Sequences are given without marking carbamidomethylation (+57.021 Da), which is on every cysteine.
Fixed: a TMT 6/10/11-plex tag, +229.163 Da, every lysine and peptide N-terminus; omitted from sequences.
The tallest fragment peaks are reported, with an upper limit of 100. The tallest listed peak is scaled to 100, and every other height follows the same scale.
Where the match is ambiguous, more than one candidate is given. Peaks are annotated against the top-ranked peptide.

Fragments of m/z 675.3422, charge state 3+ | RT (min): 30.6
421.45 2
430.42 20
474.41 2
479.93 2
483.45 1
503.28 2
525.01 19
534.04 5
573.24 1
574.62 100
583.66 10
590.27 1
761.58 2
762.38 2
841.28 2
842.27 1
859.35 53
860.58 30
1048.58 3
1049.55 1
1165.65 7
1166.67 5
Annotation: 503.28 = y_4, 590.27 = y_5, 859.35 = y_8, 430.42 = y_8^2+, 534.04 = b_7^2+, 1165.65 = b_8, 583.66 = b_8^2+, 761.58 = b_12^2+, 1048.58 = b_7-18, 525.01 = b_7-18^2+, 574.62 = b_8-18^2+, 1049.55 = b_7-18 iso1, 1166.67 = b_8 iso1
Peptide call: ATWYTLTVPGDSPCAR
How sure: 90%
Close rivals: nothing close
Calculated monoisotopic mass: 2023.0036 Da
Mass error: +0.6 ppm
Explained intensity: 84%
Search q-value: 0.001
Protein match: Rab9 effector protein with kelch motifs (RABEPK, Q7Z6M1)
Residues: 16-31
Organism: Homo sapiens
Observed mass: 2023.005 Da

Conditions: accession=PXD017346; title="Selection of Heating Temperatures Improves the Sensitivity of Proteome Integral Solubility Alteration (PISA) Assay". Sample source (organism): Homo sapiens. Conditions of this sample: material: cell line lysate. The protease used was trypsin. Instrument = Orbitrap Fusion; fragmentation = CID. Fragments were measured at unit resolution, so match them within 0.5 m/z.